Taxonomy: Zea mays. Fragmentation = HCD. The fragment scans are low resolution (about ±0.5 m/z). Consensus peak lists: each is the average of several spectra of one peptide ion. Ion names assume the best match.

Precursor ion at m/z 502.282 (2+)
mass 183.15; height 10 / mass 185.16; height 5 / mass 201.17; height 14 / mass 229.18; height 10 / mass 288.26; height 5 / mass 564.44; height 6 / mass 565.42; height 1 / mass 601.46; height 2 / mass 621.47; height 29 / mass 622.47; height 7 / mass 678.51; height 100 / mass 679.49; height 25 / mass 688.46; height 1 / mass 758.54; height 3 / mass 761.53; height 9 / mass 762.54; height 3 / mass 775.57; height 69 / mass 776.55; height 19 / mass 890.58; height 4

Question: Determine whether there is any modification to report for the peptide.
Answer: No modifications to list.

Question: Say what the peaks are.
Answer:
678.51 → y6
775.57 → y7
621.47 → y5
679.49 → y6 isotope
776.55 → y7 isotope
201.17 → a2
229.18 → b2
622.47 → y5 isotope
564.44 → y4
288.26 → y2
890.58 → y8
758.54 → y7-NH3
688.46 → a7
565.42 → y4 isotope

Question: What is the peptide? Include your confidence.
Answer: IDPGGYILR (0.99)